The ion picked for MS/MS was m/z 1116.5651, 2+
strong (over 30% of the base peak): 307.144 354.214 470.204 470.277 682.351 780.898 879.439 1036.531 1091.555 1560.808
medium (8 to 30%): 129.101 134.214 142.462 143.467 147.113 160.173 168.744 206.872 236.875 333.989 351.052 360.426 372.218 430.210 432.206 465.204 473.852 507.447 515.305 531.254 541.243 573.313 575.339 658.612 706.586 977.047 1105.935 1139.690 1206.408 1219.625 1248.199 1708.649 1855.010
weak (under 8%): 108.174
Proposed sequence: LGAGMLEPPFKPDPQAIYC[Carbamidomethyl]K (probable, 90%)
Chemical formula: C102H158N24O28S2
Theoretical neutral mass: 2231.1119 Da
Precursor neutral mass: 2231.116 Da
Interpreted peaks:
- y1-H2O, 129.101
- y1, 147.113
- y2, 307.144
- b5, 430.210
- y3, 470.204
- internal PPFK, 470.277
- internal PPFKPD, 682.351
- y13++, 780.898
- y7, 879.439
- y10, 1219.625
- y13, 1560.808

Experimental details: Sample details: run type: standard. Method used for fragmentation: HCD. The sample consists of synthetic peptides.